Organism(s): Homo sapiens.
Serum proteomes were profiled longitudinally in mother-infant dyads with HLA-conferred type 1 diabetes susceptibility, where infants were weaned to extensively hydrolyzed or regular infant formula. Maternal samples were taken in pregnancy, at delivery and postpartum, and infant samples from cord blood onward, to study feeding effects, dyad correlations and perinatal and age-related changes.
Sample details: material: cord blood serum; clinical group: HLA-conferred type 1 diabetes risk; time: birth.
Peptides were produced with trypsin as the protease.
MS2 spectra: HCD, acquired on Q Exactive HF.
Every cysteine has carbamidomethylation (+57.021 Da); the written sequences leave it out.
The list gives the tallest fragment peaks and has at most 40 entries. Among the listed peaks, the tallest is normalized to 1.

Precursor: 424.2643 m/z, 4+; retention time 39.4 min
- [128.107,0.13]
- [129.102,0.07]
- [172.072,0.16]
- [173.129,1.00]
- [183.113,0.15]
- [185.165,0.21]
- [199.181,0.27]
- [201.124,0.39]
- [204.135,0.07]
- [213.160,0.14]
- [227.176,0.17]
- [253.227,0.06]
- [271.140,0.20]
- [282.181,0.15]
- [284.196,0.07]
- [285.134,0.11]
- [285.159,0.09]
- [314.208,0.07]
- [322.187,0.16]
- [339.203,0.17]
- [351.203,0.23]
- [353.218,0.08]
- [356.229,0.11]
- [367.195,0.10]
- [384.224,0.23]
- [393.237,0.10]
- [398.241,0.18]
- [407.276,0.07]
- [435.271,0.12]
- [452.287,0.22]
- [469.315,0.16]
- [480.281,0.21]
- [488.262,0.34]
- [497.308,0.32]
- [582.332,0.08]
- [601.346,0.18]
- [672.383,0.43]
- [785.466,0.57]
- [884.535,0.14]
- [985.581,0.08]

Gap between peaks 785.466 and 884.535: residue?
The separation is 99.069, consistent with valine (V) at residue mass 99.068.

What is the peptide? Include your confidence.
LLGNVLVTVLAIHFGK, probability 0.99

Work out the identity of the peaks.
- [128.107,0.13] [?]
- [129.102,0.07] [y1-H2O]
- [172.072,0.16] [internal-GN]
- [173.129,1.00] [internal-VT-CO]
- [183.113,0.15] [internal-VT-H2O]
- [185.165,0.21] [internal-VL-CO]
- [199.181,0.27] [a2]
- [201.124,0.39] [internal-VT]
- [204.135,0.07] [y2]
- [213.160,0.14] [internal-VL]
- [227.176,0.17] [b2]
- [253.227,0.06] [?]
- [271.140,0.20] [internal-GNV]
- [282.181,0.15] [?]
- [284.196,0.07] [b3]
- [285.134,0.11] [internal-HF]
- [285.159,0.09] [?]
- [314.208,0.07] [internal-LVT]
- [322.187,0.16] [internal-AIH]
- [339.203,0.17] [?]
- [351.203,0.23] [y3]
- [353.218,0.08] [?]
- [356.229,0.11] [?]
- [367.195,0.10] [?]
- [384.224,0.23] [internal-LGNV]
- [393.237,0.10] [y7++]
- [398.241,0.18] [b4]
- [407.276,0.07] [?]
- [435.271,0.12] [internal-LAIH]
- [452.287,0.22] [?]
- [469.315,0.16] [a5]
- [480.281,0.21] [b5-NH3]
- [488.262,0.34] [y4]
- [497.308,0.32] [b5]
- [582.332,0.08] [?]
- [601.346,0.18] [y5]
- [672.383,0.43] [y6]
- [785.466,0.57] [y7]
- [884.535,0.14] [y8]
- [985.581,0.08] [y9]

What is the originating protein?
Hemoglobin subunit gamma-2 (HBG2, P69892), residues 106 to 121; the same sequence is also encoded elsewhere (other genes: 1).

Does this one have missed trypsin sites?
No missed sites.

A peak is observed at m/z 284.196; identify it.
The ion observed at m/z 284.196 is b3. It represents the first 3 residues (LLG), charge 1+.

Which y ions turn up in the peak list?
y2, y3, y4, y5, y6, y7, y8 and y9.